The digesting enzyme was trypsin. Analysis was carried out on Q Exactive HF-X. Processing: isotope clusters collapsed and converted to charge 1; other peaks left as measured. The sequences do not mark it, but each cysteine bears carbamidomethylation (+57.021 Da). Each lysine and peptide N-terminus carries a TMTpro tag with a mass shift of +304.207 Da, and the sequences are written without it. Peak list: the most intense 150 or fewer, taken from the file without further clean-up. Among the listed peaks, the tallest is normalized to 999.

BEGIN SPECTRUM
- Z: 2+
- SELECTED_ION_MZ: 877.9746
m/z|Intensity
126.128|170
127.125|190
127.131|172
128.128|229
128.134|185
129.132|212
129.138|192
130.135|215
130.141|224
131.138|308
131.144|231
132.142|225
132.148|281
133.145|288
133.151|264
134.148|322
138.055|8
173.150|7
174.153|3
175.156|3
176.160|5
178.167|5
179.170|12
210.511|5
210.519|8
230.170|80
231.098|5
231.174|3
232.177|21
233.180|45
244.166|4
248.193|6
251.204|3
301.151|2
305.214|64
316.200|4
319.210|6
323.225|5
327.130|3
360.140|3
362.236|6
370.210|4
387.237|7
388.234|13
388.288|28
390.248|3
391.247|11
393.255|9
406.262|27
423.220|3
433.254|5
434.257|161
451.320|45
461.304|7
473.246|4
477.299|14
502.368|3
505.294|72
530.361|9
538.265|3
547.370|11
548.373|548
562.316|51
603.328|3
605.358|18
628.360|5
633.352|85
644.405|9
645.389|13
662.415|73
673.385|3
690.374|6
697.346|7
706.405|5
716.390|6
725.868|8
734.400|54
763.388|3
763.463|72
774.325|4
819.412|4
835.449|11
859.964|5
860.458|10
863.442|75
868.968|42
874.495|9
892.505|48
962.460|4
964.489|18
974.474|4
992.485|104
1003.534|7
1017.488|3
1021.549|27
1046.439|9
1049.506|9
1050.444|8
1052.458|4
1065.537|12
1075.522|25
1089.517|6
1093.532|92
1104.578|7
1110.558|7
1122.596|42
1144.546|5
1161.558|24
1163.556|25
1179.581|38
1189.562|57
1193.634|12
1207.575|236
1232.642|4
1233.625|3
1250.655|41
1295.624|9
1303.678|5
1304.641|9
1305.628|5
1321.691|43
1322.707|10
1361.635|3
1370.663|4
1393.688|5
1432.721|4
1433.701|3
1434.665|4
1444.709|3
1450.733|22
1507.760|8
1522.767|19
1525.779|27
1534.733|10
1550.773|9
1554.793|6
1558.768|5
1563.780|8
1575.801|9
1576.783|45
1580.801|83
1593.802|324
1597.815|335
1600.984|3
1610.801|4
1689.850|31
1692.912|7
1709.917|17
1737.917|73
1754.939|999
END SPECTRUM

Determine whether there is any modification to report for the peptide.
No reportable modification.

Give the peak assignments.
451.320 [y1+]; 548.373 [y2+]; 662.415 [y3+]; 763.463 [y4+]; 892.505 [y5+]; 1021.549 [y6+]; 1122.596 [y7+]; 1193.634 [y8+]; 1250.655 [y9+]; 1321.691 [y10+]; 434.257 [b1+]; 505.294 [b2+]; 562.316 [b3+]; 633.352 [b4+]; 734.400 [b5+]; 863.442 [b6+]; 992.485 [b7+]; 1093.532 [b8+]; 1207.575 [b9+]; 530.361 [y2-H2O+]; 644.405 [y3-H2O+]; 645.389 [y3-NH3+]; 874.495 [y5-H2O+]; 1003.534 [y6-H2O+]; 1104.578 [y7-H2O+]; 1232.642 [y9-H2O+]; 1233.625 [y9-NH3+]; 1303.678 [y10-H2O+]; 716.390 [b5-H2O+]; 974.474 [b7-H2O+]; 1075.522 [b8-H2O+]; 1189.562 [b9-H2O+]; 406.262 [a1+]; 477.299 [a2+]; 605.358 [a4+]; 706.405 [a5+]; 835.449 [a6+]; 964.489 [a7+]; 1065.537 [a8+]; 1179.581 [a9+]; 868.968 [prec-H2O++]; 1754.939 [prec+]; 231.098 [int TE]; 301.151 [int AGAT]; 360.140 [int TEE]; 305.214 [cleaved tag]; 126.128 [tag reporter]; 127.125 [tag reporter]; 127.131 [tag reporter]; 128.128 [tag reporter]; 128.134 [tag reporter]; 129.132 [tag reporter]; 129.138 [tag reporter]; 130.135 [tag reporter]; 130.141 [tag reporter]; 131.138 [tag reporter]; 131.144 [tag reporter]; 132.142 [tag reporter]; 132.148 [tag reporter]; 133.145 [tag reporter]; 133.151 [tag reporter]; 134.148 [tag reporter]

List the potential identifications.
EAGATEETNPK
Match confidence: very high

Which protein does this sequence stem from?
Nucleosome assembly protein 1-like 4 isoform X1 (NAP1L4, A0A9F2QX89), residues 148 to 158.